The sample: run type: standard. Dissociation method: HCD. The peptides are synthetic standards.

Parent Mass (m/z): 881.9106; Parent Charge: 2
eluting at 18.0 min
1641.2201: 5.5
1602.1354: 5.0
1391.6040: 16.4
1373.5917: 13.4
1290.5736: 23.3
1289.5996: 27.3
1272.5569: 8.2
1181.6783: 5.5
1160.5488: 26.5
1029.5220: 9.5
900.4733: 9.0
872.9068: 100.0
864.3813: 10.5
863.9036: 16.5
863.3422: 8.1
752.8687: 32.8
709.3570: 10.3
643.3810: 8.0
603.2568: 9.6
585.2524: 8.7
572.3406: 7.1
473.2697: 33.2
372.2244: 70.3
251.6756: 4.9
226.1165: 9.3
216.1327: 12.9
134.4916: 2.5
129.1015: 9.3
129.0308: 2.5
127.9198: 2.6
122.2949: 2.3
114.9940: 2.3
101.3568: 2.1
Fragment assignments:
mz,ion
129.1015,y1-H2O
216.1327,int. SK
226.1165,int. PQ
372.2244,y3
473.2697,y4
572.3406,y5
585.2524,b5-H2O
603.2568,b5
643.3810,y6
709.3570,y12++
752.8687,y13++
863.3422,b7
872.9068,parent-H2O++
900.4733,y8
1029.5220,y9
1160.5488,y10
1272.5569,b11-H2O
1289.5996,y11
1290.5736,b11
1373.5917,b12-H2O
1391.6040,b12
Candidate: EESKEMEEQAVTPQK (prob. 0.99)
Modified residues: none; Chemical formula: C72H119N19O30S; Calculated mass: 1761.8091 Da; Mass error: -1.4 ppm; Explained intensity: 88%; Bonds covered: 10 of 14